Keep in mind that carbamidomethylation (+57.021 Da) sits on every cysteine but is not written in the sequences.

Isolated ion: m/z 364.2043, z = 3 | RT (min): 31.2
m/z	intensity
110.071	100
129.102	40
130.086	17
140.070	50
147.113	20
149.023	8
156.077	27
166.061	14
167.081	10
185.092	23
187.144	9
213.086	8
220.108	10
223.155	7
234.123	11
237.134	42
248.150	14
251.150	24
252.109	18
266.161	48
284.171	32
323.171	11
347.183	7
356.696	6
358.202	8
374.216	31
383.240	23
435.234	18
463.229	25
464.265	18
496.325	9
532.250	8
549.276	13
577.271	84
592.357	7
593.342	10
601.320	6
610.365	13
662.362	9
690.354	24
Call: ETLHNLVHK (firm)
Elemental formula: C48H79N15O14
Calculated monoisotopic mass: 1089.5931 Da
Mass error: -1.9 ppm
Explained intensity: 70%
Cleavages seen: 6 of 8
Protein match: Protein canopy homolog 3 (CNPY3, Q9BT09)
Taxon: Homo sapiens
Order taken from the database: E1-L3
Interpreted peaks:
  110.07 imm H
  129.10 y1-H2O
  130.09 y1-NH3
  147.11 y1
  213.09 b2-H2O
  223.16 int(LH-CO)
  237.13 int(VH)
  251.15 int(LH)
  252.11 int(HN)
  266.16 y2-H2O
  284.17 y2
  358.20 precursor-H2O+++
  374.22 y6++
  383.24 y3
  463.23 b4-H2O
  464.27 int(HNLV)
  496.33 y4
  577.27 b5-H2O
  593.34 y5-NH3
  610.37 y5
  690.35 b6-H2O

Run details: Derived from Homo sapiens. Ions fragmented via HCD.